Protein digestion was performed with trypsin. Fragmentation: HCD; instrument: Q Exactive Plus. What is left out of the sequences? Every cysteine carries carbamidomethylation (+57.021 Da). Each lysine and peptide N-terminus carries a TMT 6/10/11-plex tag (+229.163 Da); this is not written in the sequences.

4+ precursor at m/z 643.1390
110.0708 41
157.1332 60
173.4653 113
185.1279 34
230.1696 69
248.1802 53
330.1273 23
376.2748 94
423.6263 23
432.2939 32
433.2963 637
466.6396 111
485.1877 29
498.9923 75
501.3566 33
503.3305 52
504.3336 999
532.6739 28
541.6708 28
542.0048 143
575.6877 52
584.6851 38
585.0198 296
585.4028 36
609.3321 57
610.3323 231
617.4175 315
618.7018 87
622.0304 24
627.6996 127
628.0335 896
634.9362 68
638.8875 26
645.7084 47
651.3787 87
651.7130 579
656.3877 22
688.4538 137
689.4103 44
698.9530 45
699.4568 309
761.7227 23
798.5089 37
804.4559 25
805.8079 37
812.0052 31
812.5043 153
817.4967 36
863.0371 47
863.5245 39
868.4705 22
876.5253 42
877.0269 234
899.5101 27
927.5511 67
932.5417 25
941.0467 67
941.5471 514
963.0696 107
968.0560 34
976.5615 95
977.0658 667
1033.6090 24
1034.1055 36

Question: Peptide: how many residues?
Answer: Length: 16 residues.

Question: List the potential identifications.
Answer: GKKPAVEPEEEAIAGK (99%)

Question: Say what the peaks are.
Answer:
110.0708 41 ?
157.1332 60 internal-AI-CO
173.4653 113 ?
185.1279 34 internal-AI
230.1696 69 tag ion
248.1802 53 ?
330.1273 23 internal-EEA
376.2748 94 y1
423.6263 23 b6+++
432.2939 32 ?
433.2963 637 y2
466.6396 111 b7+++
485.1877 29 internal-EPEE
498.9923 75 b8+++
501.3566 33 b3++
503.3305 52 ?
504.3336 999 y3
532.6739 28 ?
541.6708 28 ?
542.0048 143 b9+++
575.6877 52 ?
584.6851 38 ?
585.0198 296 b10+++
585.4028 36 b5++
609.3321 57 ?
610.3323 231 ?
617.4175 315 y4
618.7018 87 ?
622.0304 24 ?
627.6996 127 ?
628.0335 896 b11+++
634.9362 68 b6++
638.8875 26 p-NH3++++
645.7084 47 ?
651.3787 87 ?
651.7130 579 b12+++
656.3877 22 ?
688.4538 137 y5
689.4103 44 b13+++
698.9530 45 ?
699.4568 309 b7++
761.7227 23 ?
798.5089 37 ?
804.4559 25 ?
805.8079 37 ?
812.0052 31 ?
812.5043 153 b9++
817.4967 36 y6
863.0371 47 ?
863.5245 39 ?
868.4705 22 ?
876.5253 42 ?
877.0269 234 b10++
899.5101 27 ?
927.5511 67 ?
932.5417 25 b11-H2O++
941.0467 67 ?
941.5471 514 b11++
963.0696 107 ?
968.0560 34 b12-H2O++
976.5615 95 ?
977.0658 667 b12++
1033.6090 24 b13++
1034.1055 36 b13++ isotope

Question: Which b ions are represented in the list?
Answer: b3, b5, b6, b7, b8, b9, b10, b11, b12 and b13.

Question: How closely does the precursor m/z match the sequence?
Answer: The calculated m/z is 643.1397, so the error is -1.1 ppm.